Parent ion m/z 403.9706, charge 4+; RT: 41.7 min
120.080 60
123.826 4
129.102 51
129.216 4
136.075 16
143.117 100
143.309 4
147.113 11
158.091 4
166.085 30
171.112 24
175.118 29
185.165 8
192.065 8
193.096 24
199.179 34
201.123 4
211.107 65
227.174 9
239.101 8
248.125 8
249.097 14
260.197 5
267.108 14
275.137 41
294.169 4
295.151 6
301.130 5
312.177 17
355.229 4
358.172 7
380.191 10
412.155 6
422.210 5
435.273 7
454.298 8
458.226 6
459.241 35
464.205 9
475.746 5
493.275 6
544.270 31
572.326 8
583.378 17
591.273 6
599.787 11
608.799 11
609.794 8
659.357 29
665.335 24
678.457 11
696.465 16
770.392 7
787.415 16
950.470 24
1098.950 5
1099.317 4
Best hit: AVLLEHYQSLFHR [very high, 99%]
Formula: C75H113N21O19; Explained intensity: 58%; Bonds covered: 11 of 12; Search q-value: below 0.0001; Taxon: Caenorhabditis elegans; Neutral mass: 1611.853 Da; Order taken from the database: A1-V2
What each peak is: 120.08: imm F, 136.08: imm Y, 143.12: a2, 158.09: y1-NH3, 171.11: b2, 175.12: y1, 199.18: int(LL-CO), 201.12: int(SL), 227.17: int(LL), 249.10: int(EH-H2O), 267.11: int(EH), 295.15: y2-NH3, 301.13: int(HY), 312.18: y2, 380.19: int(LEH), 459.24: y3, 475.75: y7^2, 493.28: int(LLEH), 544.27: y8^2, 572.33: y4, 599.79: y9-H2O^2, 608.80: y9^2, 659.36: y5, 665.34: y10^2, 770.39: y6-NH3, 787.42: y6, 950.47: y7

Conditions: The sample under study is from Caenorhabditis elegans. Recorded for this sample: material: embryos; treatment: heat stress (26 °C); extract: GFP-Trap immunoprecipitation. Proteolysis was carried out with trypsin. Spectra were acquired by HCD fragmentation; the instrument was Orbitrap Exploris 480.